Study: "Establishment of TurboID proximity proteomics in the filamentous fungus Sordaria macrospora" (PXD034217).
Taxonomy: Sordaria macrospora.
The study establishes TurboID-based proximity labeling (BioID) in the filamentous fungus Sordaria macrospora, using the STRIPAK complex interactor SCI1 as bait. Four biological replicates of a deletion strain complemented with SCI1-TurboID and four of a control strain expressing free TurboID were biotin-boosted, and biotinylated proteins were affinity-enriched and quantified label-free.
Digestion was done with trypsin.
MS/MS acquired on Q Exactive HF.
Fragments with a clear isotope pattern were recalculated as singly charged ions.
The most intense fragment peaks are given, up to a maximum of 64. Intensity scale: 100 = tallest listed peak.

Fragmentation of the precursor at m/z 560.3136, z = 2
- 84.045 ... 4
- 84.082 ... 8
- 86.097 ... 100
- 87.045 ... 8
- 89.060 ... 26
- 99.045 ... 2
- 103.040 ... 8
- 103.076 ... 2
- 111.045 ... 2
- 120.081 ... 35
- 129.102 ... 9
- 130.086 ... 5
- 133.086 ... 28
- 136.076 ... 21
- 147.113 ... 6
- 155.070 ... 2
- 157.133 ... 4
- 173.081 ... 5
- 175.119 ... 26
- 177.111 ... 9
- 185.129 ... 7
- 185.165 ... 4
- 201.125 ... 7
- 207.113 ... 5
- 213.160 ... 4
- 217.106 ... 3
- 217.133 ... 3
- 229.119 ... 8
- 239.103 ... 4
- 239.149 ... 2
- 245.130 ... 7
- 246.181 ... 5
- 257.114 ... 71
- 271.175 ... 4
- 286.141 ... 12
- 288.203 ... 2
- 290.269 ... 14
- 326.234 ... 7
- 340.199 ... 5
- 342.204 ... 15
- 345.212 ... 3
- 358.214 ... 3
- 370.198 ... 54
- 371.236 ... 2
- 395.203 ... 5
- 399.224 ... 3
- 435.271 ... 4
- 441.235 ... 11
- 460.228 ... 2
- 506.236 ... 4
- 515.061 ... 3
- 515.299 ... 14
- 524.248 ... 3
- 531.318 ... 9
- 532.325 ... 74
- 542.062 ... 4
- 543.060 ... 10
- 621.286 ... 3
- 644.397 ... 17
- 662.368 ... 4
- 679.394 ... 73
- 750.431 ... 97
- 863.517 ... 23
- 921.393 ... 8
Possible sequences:
  (fo)-EVLAFPFLR 90%
PTMs: formylation on the N-terminus | Elemental formula: C55H82N12O13 | Calculated monoisotopic mass: 1118.6124 Da | Error: +0.2 ppm | Explained intensity: 71% | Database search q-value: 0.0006 | Organism: Sordaria macrospora | Order not shown by the fragments: E1-V2
Peak identities: [(84.045, "Imm-E-H2O"), (86.097, "Imm-L/I"), (120.081, "Imm-F"), (157.133, "int. LA-CO"), (175.119, "y1"), (185.129, "int. LA"), (185.165, "int. VL-CO"), (213.160, "int. VL"), (217.133, "int. FP-CO"), (229.119, "a2"), (239.103, "b2-H2O"), (245.130, "int. FP"), (257.114, "b2"), (271.175, "y2-NH3"), (288.203, "y2"), (340.199, "y5++"), (342.204, "a3"), (358.214, "int. PFL"), (370.198, "b3"), (435.271, "y3"), (441.235, "b4"), (515.299, "y4-NH3"), (532.325, "y4"), (662.368, "y5-NH3"), (679.394, "y5"), (750.431, "y6"), (863.517, "y7")]